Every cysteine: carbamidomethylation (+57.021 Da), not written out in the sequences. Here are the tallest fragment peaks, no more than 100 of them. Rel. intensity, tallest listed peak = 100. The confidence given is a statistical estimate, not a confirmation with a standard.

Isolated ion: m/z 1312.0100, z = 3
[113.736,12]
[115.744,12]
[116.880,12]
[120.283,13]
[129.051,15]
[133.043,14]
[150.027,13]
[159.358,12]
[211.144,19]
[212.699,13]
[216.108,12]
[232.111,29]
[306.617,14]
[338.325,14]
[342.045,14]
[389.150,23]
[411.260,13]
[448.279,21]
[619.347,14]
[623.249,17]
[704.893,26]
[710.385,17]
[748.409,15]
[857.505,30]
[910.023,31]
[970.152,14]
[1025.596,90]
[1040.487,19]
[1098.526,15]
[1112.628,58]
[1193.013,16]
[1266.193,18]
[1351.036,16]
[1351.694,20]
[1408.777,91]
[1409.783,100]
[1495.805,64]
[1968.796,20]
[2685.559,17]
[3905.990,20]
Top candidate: CVEFSSVDNIVQHSPQLSSPIISPAQSPAPAQLSTLK as its M+1 isotope
Probability correct: 85%
Molecular formula: C172H278N46O57S
Intensity explained: 64%
Cleavages seen: 9 of 36
Stretches of unproven order: C1-E3, F4-S5, S6-S19, P20-I22, P24-Q26, P28-A29, P30-L33, S34-K37
Assigned peaks:
| m/z | ion |
|---|---|
| 133.043 | a1 |
| 211.144 | int(PI) |
| 232.111 | a2 |
| 389.150 | b3 |
| 411.260 | int(SPII) |
| 448.279 | y4 |
| 623.249 | b5 |
| 704.893 | y14²⁺ |
| 748.409 | y15²⁺ |
| 857.505 | y8 |
| 910.023 | y18²⁺ |
| 1025.596 | y10 |
| 1112.628 | y11 |
| 1408.777 | y14 |
| 1409.783 | y14 M+1 |
| 1495.805 | y15 |

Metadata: Taxon: Homo sapiens. Sample details: strain: K562; material: cytoplasmic fraction; extract: total protein; method: nanoLC-MS/MS Q Exactive Plus, data-dependent. The digesting enzyme was trypsin. For these spectra the fragmentation method was HCD.